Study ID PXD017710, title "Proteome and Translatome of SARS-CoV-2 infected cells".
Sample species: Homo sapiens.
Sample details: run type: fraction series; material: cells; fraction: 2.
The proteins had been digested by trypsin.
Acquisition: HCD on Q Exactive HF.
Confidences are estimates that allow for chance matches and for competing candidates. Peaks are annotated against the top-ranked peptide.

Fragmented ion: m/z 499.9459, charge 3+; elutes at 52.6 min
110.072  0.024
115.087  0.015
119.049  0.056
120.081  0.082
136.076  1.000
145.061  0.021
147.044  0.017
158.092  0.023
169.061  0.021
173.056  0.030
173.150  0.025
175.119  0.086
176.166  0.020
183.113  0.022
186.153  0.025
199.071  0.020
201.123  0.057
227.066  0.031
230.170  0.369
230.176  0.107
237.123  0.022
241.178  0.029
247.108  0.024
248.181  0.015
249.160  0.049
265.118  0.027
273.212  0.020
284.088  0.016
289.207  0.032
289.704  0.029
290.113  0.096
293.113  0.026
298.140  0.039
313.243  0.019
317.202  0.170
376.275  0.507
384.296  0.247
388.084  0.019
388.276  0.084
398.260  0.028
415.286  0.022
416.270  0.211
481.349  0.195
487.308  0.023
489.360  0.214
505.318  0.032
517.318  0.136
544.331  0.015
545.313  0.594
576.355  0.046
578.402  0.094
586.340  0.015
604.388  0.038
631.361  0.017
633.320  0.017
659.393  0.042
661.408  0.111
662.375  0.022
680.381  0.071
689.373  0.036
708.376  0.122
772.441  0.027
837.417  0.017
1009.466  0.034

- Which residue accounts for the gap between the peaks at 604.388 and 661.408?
  A difference of 57.020 is observed; it matches glycine (G), residue mass 57.021.

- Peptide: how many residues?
  Residues: 9.

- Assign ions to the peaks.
  376.275 [y1+ +K[+229.1629]] | 489.360 [y2+ +L] | 604.388 [y3+ +D] | 661.408 [y4+ +G] | 317.202 [b1+ +[+229.1629]-S] | 416.270 [b2+ +V] | 545.313 [b3+ +E] | 708.376 [b4+ +Y] | 837.417 [b5+ +E] | 1009.466 [b7+ +GD] | 772.441 [y5-H2O+] | 398.260 [b2-H2O+] | 289.207 [a1+] | 388.276 [a2+] | 517.318 [a3+] | 680.381 [a4+] | 145.061 [int GD-CO] | 173.056 [int GD] | 265.118 [int EY-CO] | 293.113 [int EY] | 136.076 [imm Y] | 230.170 [cleaved tag]

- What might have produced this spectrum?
  1. [+229.1629]-SVEYEGDLK[+229.1629]: 0.99

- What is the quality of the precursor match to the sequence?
  Computed m/z 499.9449, giving +2.0 ppm error.

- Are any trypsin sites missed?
  No, none.